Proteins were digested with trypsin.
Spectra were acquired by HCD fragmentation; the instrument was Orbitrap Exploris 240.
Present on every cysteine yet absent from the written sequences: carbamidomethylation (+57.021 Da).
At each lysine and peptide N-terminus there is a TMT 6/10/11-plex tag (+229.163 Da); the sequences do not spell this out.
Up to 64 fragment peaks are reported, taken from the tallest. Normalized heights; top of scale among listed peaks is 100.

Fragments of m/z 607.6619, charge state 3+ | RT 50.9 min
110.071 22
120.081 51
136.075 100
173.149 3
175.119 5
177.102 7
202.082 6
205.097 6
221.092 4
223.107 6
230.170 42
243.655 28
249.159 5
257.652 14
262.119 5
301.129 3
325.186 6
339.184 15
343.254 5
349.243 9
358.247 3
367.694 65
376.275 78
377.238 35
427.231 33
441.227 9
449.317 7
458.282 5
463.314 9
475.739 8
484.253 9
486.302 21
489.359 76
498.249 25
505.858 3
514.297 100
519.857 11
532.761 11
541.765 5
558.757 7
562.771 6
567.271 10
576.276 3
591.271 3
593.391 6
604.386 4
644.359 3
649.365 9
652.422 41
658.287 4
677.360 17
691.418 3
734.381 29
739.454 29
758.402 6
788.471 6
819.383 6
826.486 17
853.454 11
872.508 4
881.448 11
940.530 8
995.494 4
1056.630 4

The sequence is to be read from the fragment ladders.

The precursor at m/z 607.6619 with charge 3+ has a neutral mass of 1819.964 Da.

The y-ion series, read from the C-terminus, with a start of 19.018 (water plus a proton):
y1 376.275: +357.257 = K(+229.16)
y2 489.359: +113.084 = L/I
y3 652.422: +163.063 = Y
y4 739.454: +87.032 = S
y5 826.486: +87.032 = S
y6 940.530: +114.044 = N
Delta mass, final y ion to intact peptide (MH+): 880.44 = a gap, left open

b series, reading in from the N-terminus, initial value a proton (1.007):
b1 377.238: +376.231 = F with the terminal +229.16
b2 514.297: +137.059 = H
b3 677.360: +163.063 = Y
b4 734.381: +57.021 = G
b5 881.448: +147.067 = F
b6 995.494: +114.046 = N

Assigned peptide FHYGFNSSYLK, theoretical mass 1819.966 Da. The masses do not tell L from I, so that choice is not read from the ladders.

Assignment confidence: very strong
What each peak is: imm H (110.071), imm F (120.081), imm Y (136.075), internal GF-CO (177.102), internal NS (202.082), internal GF (205.097), internal YG (221.092), cleaved tag (230.170), b2 2+ (257.652), internal FN (262.119), internal HY (301.129), b3 2+ (339.184), a1 (349.243), b4 2+ (367.694), y1 (376.275), b1 (377.238), b5 2+ (441.227), a2 (486.302), y2 (489.359), b6 2+ (498.249), b2 (514.297), b7-H2O 2+ (532.761), b7 2+ (541.765), b8-H2O 2+ (576.276), a3 (649.365), y3 (652.422), b3 (677.360), b4 (734.381), y4 (739.454), y5 (826.486), a5 (853.454), b5 (881.448), y6 (940.530), b6 (995.494)